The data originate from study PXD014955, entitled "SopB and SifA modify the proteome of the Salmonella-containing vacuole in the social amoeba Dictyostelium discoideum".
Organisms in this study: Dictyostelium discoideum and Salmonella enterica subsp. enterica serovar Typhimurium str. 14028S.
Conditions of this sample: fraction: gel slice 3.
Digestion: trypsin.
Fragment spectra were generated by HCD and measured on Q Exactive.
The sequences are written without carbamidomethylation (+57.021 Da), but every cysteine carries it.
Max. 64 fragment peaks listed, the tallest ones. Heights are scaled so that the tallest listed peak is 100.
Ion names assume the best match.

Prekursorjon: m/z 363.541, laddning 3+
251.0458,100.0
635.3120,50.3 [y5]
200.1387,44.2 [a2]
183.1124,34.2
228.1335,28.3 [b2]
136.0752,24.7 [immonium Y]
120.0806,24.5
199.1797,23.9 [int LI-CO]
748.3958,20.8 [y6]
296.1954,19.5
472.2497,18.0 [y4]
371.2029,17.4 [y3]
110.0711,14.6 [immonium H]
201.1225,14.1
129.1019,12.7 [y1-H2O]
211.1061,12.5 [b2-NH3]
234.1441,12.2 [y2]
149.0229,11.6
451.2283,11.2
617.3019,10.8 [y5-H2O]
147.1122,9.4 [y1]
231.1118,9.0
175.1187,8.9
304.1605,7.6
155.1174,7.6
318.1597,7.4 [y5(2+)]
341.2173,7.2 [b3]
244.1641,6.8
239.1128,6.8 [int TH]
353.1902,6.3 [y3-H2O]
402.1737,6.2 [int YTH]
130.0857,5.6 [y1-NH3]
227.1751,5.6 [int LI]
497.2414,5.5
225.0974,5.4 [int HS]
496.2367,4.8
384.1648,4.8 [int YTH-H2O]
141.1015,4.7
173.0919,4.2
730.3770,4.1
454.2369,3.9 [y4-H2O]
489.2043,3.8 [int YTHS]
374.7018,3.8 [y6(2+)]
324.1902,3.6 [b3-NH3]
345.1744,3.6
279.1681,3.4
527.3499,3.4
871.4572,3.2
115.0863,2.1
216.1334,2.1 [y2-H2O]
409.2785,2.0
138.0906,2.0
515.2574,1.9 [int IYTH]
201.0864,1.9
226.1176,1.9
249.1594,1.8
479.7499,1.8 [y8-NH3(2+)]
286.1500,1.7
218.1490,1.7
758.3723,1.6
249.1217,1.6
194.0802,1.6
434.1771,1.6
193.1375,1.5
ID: LNLIYTHSK
Confidence: near certain, 99%
Runners-up: none found
Mods: none | Calculated mass: 1087.6026 Da | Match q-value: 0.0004 | Protein: Nck-associated protein 1 homolog (napA, Q869Q3) | Residues: 517-525 | Species: Dictyostelium discoideum | Precursor neutral mass: 1087.601 Da | Order not fixed by the main ion series: L1-N2